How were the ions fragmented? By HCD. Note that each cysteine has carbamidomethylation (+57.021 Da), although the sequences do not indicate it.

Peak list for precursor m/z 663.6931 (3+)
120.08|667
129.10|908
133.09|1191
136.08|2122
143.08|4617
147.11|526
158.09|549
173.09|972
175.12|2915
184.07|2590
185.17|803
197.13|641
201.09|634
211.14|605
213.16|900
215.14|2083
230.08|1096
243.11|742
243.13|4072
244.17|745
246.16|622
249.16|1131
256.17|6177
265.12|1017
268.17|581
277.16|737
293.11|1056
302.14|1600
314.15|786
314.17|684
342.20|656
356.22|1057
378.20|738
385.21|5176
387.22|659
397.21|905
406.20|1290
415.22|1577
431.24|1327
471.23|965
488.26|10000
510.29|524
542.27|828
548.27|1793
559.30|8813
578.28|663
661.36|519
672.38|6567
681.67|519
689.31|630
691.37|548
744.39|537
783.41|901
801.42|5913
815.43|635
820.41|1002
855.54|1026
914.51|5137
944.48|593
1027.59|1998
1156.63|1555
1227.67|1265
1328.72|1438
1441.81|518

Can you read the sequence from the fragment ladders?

Since the precursor at m/z 663.6931 has charge 3+, its neutral mass is 1988.057 Da.

Start at 19.018 (water plus a proton) and follow the y series from the C-terminus:
y1 175.12: +156.10 = R
y2 246.16: +71.04 = A
y4 431.24: +185.08 = tentatively A + N, or G + Q, order unknown
y5 488.26: +57.02 = G
y6 559.30: +71.04 = A
y7 672.38: +113.08 = L/I
y8 801.42: +129.04 = E
y9 914.51: +113.09 = L/I
y10 1027.59: +113.08 = L/I
y11 1156.63: +129.04 = E
y12 1227.67: +71.04 = A
y13 1328.72: +101.05 = T
y14 1441.81: +113.09 = L/I
From the final y ion to the full peptide (MH+): 547.25 = residues not identified by this step

b series, N-terminal end first, starting from the mass of a proton (1.007):
b ion 143.08: +142.07 = tentatively A + A
b ion 256.17: +113.09 = L/I
b ion 385.21: +129.04 = E
b ion 548.27: +163.06 = Y
b ion 661.36: +113.09 = L/I

These singly charged ions give only part of the sequence: [142.07]LEYLTAELLELAG[185.08]AR. Read L as L or I.

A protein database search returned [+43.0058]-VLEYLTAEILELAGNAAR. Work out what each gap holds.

- [+43.0058]-V: calculated 142.074, observed 142.07
- NA: calculated 185.080, observed 185.08
Calculated mass 1988.058 Da; observed 1988.057 Da.

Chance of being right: 0.99
Assigned peaks:
175.12 y1
246.16 y2
431.24 y4
488.26 y5
559.30 y6
672.38 y7
801.42 y8
914.51 y9
1027.59 y10
1156.63 y11
1227.67 y12
1328.72 y13
1441.81 y14
143.08 b1
256.17 b2
385.21 b3
548.27 b4
661.36 b5
158.09 y1-17
471.23 y5-17
542.27 y6-17
783.41 y8-18
744.39 b6-18
815.43 b7-18
944.48 b8-18
173.09 TA internal
197.13 LT-18 internal
201.09 AE internal
215.14 LT internal
243.11 AGN internal
243.13 LE internal
249.16 YL-28 internal
265.12 EY-28 internal
277.16 YL internal
293.11 EY internal
302.14 TAE internal
314.15 AGNA internal
314.17 AEI internal
356.22 EIL internal
378.20 YLT internal
406.20 LEY internal
415.22 LTAE internal
136.08 imm. Y